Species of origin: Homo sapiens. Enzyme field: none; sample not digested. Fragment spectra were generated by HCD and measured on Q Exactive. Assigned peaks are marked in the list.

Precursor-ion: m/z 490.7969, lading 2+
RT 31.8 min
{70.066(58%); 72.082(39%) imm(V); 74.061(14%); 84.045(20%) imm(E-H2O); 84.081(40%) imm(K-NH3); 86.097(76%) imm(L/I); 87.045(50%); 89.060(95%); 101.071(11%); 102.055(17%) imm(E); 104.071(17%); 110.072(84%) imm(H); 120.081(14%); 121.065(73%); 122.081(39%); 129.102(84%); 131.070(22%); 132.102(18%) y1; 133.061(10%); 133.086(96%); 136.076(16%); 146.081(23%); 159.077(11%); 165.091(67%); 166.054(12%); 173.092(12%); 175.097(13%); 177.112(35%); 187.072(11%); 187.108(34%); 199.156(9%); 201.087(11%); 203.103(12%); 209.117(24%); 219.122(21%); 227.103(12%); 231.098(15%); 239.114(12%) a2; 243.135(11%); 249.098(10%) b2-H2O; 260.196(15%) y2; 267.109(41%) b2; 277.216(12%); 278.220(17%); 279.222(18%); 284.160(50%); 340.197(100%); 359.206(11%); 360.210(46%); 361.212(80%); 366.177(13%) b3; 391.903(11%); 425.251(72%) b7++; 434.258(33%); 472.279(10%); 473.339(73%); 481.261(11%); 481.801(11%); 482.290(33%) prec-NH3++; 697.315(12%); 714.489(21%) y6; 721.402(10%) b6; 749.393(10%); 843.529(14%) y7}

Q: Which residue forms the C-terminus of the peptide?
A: The residue is leucine or isoleucine (L/I).

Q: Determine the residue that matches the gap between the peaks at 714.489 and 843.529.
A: The gap amounts to 129.040; the matching residue is glutamate (E) at residue mass 129.043.

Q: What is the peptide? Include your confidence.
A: HEVKLNKL (confidence 99%)

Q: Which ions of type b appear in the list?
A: b2, b3, b6 and b7.

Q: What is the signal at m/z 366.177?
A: The peak at m/z 366.177 is the ion b3, which here means the first 3 residues (HEV), charge 1+.